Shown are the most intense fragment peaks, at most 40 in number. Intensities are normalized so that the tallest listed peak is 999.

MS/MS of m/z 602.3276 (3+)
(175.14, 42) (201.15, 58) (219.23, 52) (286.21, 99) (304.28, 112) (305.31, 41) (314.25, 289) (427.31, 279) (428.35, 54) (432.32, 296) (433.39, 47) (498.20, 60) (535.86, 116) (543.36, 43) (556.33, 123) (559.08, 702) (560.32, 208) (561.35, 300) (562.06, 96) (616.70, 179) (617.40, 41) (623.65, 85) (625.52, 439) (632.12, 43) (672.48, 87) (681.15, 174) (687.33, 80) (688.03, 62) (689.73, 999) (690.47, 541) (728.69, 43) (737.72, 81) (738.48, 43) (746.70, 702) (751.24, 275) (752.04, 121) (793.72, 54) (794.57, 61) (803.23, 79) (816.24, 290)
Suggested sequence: (ac)-SALLEQK(itraq8)EQQER (prob. 99%)
Elemental formula: C69[13C]7H129N22[15N]O27; Theoretical neutral mass: 1803.9633 Da; Precursor error: -1.3 ppm; Explained intensity: 75%; Order not shown by the fragments: S1-A2
Fragment ions: y_8++ = 689.73 | b_7++ = 559.08 | y_9++ = 746.70 | y_7++ = 625.52 | y_6++ = 561.35 | y_3 = 432.32 | b_11++ = 816.24 | b_3 = 314.25 | b_4 = 427.31 | y_4 = 560.32 | y_8-H2O++ = 681.15 | b_5 = 556.33 | y_10+++ = 535.86 | y_2 = 304.28 | a_3 or y_2-H2O = 286.21 | b_8++ = 623.65 | b_9++ = 687.33 | y_10++ = 803.23 | b_2 = 201.15 | b_4 13C = 428.35 | y_3 13C = 433.39 | y_4-NH3 = 543.36 | y_1 = 175.14

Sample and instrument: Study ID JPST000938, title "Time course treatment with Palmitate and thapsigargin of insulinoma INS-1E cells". Species: Rattus rattus. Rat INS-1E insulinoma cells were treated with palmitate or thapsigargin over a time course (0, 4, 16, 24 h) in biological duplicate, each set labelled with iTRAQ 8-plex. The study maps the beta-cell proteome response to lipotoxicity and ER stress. Sample details: material: INS-1E insulinoma cells; strain: INS-1E. Digestion enzyme: trypsin. Setup: LTQ Orbitrap Velos, CID. Fragments were measured at unit resolution, so match them within 0.5 m/z.